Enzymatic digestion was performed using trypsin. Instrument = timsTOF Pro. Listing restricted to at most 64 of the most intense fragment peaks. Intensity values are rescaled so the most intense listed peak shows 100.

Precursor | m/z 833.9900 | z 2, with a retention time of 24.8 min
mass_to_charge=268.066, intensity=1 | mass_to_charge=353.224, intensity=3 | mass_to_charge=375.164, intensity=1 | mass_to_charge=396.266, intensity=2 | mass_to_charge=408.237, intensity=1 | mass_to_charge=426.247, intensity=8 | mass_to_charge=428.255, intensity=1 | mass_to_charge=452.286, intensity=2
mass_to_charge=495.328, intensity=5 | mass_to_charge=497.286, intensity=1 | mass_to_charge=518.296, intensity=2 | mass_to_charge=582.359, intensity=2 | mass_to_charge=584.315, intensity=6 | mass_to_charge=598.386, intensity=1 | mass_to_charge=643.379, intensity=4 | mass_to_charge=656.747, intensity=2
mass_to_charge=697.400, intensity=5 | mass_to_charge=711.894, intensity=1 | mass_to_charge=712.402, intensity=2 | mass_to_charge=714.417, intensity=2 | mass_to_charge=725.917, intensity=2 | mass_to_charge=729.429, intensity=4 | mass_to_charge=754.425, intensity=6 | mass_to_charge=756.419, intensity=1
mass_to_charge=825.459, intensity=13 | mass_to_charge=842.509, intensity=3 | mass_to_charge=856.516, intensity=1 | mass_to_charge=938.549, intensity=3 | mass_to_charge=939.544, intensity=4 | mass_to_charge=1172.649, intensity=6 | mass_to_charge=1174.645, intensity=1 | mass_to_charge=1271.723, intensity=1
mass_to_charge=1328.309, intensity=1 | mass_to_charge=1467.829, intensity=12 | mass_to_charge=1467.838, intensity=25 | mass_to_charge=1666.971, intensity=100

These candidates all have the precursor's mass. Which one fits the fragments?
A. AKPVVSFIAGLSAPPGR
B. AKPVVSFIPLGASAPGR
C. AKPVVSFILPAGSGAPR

A, that is, AKPVVSFIAGLSAPPGR. The counts of b and y ions that match are 15 for A, 10 for B and 10 for C.

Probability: 0.99
Ions assigned:
- 426.247: y4
- 497.286: y5
- 584.315: y6
- 697.400: y7
- 754.425: y8
- 825.459: y9
- 938.549: y10
- 1172.649: y12
- 1271.723: y13
- 1467.829: y15
- 396.266: b4
- 495.328: b5
- 582.359: b6
- 729.429: b7
- 842.509: b8
- 408.237: y4-H2O
- 725.917: y15-NH3++
- 712.402: b7-NH3
- 1666.971: p
- 643.379: internal PVVSFI